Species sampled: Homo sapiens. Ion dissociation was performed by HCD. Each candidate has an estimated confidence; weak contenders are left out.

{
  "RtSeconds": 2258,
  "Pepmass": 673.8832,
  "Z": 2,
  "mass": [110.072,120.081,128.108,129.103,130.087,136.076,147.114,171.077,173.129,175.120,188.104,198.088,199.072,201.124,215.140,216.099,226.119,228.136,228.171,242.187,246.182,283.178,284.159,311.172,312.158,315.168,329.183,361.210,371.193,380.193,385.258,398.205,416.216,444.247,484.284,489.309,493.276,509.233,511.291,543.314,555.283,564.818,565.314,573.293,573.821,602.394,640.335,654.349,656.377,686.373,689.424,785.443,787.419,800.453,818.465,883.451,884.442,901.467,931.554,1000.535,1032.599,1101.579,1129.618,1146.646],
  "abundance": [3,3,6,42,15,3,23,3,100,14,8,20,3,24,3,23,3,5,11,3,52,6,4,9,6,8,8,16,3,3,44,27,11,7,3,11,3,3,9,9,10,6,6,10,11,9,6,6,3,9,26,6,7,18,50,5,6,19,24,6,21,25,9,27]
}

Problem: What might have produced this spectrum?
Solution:
- SINTIESLKDVK, probability 0.99

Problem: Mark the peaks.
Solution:
m/z 147.114: y1
m/z 246.182: y2
m/z 361.210: y3
m/z 489.309: y4
m/z 602.394: y5
m/z 689.424: y6
m/z 818.465: y7
m/z 931.554: y8
m/z 1032.599: y9
m/z 1146.646: y10
m/z 573.821: y10 2+
m/z 201.124: b2
m/z 315.168: b3
m/z 416.216: b4
m/z 1101.579: b10
m/z 129.103: y1-H2O
m/z 130.087: y1-NH3
m/z 228.171: y2-H2O
m/z 800.453: y7-H2O
m/z 1129.618: y10-NH3
m/z 564.818: y10-H2O 2+
m/z 565.314: y10-NH3 2+
m/z 398.205: b4-H2O
m/z 511.291: b5-H2O
m/z 640.335: b6-H2O
m/z 173.129: a2
m/z 188.104: internal NT-CO
m/z 198.088: internal NT-H2O
m/z 215.140: internal TI
m/z 216.099: internal NT
m/z 228.136: internal IN
m/z 242.187: internal LK
m/z 311.172: internal INT-H2O
m/z 329.183: internal INT
m/z 444.247: internal SLKD

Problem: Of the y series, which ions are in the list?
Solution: y1, y2, y3, y4, y5, y6, y7, y8, y9 and y10.